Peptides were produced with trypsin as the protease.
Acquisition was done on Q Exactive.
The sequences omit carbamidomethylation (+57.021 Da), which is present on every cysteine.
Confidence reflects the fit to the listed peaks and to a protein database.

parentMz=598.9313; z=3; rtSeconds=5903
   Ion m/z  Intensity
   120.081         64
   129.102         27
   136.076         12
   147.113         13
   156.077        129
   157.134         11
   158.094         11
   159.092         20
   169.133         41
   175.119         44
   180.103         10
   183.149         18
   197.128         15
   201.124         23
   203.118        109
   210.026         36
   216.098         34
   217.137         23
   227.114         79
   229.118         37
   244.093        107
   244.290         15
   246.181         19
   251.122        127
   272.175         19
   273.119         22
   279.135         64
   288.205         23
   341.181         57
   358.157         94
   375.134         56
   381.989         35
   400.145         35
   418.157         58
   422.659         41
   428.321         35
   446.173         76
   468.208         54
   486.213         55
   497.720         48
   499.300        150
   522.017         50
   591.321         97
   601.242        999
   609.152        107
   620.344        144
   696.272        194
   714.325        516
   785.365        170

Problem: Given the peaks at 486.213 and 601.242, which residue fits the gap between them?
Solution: Observed 115.029, residue mass 115.027, matched to aspartate (D).

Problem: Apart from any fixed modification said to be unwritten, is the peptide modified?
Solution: No modifications to list.

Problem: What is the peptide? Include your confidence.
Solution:
1) FMSQSDISNAIDQMAH, 99%

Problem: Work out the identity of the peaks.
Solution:
imm. F 120.081
y1 156.077
internal IS 201.124
internal SQ 216.098
y2 227.114
internal DI 229.118
internal DQ 244.093
a2 251.122
internal SNA 273.119
y3 358.157
internal DQM 375.134
internal SQSD 418.157
internal DQMA 446.173
y4 486.213
y5 601.242
b6 696.272
y6 714.325
y7 785.365

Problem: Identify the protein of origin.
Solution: Collagen alpha-6(VI) chain (COL6A6, A6NMZ7), residues 679 to 694.

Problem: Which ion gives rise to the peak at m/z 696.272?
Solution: The ion observed at m/z 696.272 is b6. It represents the first 6 residues (FMSQSD), charge 1+.